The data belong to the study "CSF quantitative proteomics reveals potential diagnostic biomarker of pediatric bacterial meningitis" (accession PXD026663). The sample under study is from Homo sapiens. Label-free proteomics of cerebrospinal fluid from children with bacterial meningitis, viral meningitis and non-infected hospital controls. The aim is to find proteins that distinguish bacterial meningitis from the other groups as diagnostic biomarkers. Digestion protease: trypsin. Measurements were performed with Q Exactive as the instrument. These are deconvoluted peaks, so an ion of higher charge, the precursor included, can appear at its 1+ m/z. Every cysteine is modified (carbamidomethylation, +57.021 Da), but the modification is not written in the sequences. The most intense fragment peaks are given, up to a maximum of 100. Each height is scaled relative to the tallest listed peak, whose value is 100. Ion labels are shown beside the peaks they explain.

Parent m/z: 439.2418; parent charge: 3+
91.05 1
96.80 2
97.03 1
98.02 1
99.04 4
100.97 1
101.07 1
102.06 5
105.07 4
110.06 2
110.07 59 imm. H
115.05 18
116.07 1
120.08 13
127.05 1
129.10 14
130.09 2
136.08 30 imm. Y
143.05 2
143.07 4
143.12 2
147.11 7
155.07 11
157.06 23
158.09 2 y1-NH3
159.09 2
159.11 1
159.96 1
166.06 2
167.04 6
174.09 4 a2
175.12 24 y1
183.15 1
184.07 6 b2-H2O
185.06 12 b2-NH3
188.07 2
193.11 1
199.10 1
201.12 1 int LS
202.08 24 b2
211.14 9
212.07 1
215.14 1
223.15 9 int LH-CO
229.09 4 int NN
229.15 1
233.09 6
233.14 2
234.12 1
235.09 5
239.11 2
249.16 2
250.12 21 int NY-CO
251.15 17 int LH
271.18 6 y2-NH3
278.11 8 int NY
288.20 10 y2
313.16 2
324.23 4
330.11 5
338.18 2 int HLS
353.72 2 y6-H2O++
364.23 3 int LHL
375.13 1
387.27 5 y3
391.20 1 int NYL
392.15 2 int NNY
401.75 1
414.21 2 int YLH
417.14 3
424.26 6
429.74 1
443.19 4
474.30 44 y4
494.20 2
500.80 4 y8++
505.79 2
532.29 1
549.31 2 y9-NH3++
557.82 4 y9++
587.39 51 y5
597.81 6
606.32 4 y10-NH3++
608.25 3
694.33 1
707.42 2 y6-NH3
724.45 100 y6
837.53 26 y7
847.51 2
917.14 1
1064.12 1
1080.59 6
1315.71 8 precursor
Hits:
1) SNNYLHLSVLR, near certain, 99%
Mods: none
Formula: C58H94N18O17
Calculated mass: 1314.7044 Da
Bonds covered: 9 of 10
Protein: Complement C3 (C3, P01024)
Location: 452-462
Taxon: Homo sapiens
Peptide ends: one end was not made by the enzyme
Order taken from the database: S1-N2